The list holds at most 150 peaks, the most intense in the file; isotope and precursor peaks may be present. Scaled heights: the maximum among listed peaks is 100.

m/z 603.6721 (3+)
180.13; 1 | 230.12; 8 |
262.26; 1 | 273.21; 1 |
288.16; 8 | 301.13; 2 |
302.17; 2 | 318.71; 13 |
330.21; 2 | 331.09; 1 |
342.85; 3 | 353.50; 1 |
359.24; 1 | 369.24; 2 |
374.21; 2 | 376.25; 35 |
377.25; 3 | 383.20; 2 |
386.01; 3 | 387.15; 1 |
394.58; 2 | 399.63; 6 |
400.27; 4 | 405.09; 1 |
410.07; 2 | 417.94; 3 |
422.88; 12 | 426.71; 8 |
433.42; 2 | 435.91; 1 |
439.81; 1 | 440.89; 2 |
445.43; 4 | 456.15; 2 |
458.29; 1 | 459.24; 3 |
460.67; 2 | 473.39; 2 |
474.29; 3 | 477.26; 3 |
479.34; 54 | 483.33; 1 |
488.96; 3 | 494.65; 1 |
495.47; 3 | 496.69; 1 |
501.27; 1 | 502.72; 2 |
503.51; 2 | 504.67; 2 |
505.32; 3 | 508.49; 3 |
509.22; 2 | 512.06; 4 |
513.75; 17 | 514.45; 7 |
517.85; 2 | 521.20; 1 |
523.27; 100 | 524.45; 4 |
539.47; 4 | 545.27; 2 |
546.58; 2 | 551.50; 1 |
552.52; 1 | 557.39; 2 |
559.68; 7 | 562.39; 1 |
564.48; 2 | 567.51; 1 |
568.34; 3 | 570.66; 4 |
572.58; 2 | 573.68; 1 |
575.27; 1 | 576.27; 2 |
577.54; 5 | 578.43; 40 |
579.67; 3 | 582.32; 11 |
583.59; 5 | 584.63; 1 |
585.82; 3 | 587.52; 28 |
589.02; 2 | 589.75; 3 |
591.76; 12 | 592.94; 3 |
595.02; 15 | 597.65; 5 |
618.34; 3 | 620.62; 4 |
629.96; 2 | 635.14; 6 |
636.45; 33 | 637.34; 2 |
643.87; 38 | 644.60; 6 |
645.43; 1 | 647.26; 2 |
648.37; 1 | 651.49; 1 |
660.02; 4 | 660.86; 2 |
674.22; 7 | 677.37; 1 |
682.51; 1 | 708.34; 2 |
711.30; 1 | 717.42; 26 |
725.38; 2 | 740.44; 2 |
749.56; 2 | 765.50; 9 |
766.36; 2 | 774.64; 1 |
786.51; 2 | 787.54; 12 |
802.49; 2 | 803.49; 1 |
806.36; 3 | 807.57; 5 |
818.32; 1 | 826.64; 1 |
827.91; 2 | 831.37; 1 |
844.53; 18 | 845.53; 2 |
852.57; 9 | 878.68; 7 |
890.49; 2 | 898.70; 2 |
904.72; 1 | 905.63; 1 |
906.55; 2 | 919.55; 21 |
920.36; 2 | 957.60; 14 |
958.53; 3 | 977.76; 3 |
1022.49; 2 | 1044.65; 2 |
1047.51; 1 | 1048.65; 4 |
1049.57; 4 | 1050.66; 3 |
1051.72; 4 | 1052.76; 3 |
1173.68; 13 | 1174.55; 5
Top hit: (+229.16)-QGVC(+57.02)IGLSEIM(+15.99)K(+229.16) (99%)
Molecular formula: C72[13C]8H139N17[15N]2O23S2; Calculated monoisotopic mass: 1807.9942 Da; Error: +0.2 ppm; Explained intensity: 58%; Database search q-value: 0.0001; Species: Homo sapiens; Order taken from the database: Q1-V3, C4-I5
Fragment ions:
ion	m/z
y3^2+	318.71
y1	376.25
y1 M+1	377.25
b6^2+	422.88
b7^2+	479.34
y2-18	505.32
b8-18^2+	513.75
b3	514.45
y2	523.27
y2 M+1	524.45
b9-18^2+	578.43
b9^2+	587.52
y3	636.45
y3 M+1	637.34
b10^2+	643.87
b11^2+ or y11-18^2+	717.42
y4	765.50
y4 M+1	766.36
b5	787.54
b6	844.53
b6 M+1	845.53
y5	852.57
b7	957.60
b7 M+1	958.53
b9	1173.68
b9 M+1	1174.55

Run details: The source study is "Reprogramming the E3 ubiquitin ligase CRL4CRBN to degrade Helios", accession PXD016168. organism=Homo sapiens. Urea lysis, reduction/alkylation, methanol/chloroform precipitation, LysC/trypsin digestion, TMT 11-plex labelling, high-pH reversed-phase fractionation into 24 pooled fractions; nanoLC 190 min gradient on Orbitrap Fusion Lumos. Experimental condition: run type: fraction series; strain: Jurkat; material: cells; health: T-cell acute lymphoblastic leukemia cell line; time: 4 hours; tmt channels: vehicle (DMSO) x3, ALV1 1 µM, ALV2 1 µM; fraction: 14. The peptides come from proteins digested with trypsin. MS2 spectra: CID, acquired on Orbitrap Fusion Lumos. Expect fragment mass errors of up to 0.5 m/z.